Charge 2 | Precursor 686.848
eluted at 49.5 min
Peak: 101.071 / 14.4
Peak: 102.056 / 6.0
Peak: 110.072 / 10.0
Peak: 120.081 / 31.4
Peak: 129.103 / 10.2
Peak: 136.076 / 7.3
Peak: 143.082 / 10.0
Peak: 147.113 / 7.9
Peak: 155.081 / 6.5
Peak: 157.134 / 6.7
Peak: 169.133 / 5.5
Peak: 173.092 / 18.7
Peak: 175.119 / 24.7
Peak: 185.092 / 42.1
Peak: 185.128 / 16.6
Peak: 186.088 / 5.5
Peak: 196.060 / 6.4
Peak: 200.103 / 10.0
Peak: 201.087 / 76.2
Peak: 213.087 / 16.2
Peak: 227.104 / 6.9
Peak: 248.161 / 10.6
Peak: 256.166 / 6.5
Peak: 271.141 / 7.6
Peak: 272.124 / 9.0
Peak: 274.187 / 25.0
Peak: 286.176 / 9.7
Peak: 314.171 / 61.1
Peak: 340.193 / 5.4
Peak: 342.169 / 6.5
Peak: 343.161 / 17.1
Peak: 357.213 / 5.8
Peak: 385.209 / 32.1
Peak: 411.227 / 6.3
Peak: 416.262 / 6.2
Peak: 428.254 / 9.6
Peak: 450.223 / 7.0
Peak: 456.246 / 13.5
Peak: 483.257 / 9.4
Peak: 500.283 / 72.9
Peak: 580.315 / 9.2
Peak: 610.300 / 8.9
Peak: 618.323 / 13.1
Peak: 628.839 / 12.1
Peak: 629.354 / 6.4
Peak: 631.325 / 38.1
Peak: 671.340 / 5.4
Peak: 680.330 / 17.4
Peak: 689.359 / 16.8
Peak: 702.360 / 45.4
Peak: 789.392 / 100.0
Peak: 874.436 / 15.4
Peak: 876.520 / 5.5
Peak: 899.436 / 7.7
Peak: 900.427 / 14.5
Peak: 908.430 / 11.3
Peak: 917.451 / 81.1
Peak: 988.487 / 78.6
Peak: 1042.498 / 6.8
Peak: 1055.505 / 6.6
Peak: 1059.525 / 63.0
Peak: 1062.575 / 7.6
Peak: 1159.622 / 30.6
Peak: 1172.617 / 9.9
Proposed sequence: AEIAAQSAMPEVR
Probability correct: 0.99
PTMs: none
Elemental formula: C57H97N17O20S
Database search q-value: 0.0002
Protein: Parvulin-like PPIase (F7D13_15210, A0ABX6EKK5)
Location: 377-389
Matched peaks:
  101.071 immonium Q
  102.056 immonium E
  143.082 internal-AA
  157.134 internal-IA-CO
  173.092 a2
  175.119 y1
  185.128 internal-IA
  200.103 internal-AQ
  201.087 b2
  227.104 internal-PE
  256.166 internal-IAA
  271.141 internal-AAQ
  274.187 y2
  286.176 a3
  314.171 b3
  357.213 a4
  385.209 b4
  428.254 a5
  450.223 y8-H2O(2+)
  456.246 b5
  483.257 y4-NH3
  500.283 y4
  631.325 y5
  671.340 b7
  702.360 y6
  789.392 y7
  899.436 y8-H2O
  900.427 y8-NH3
  917.451 y8
  988.487 y9
  1042.498 y10-NH3
  1059.525 y10
  1172.617 y11

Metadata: The specimen is from Methylocystis hydrogenophila. Sample details: strain: SC2; material: cells. Digestion enzyme: trypsin. The experiment used Q Exactive as its mass spectrometer.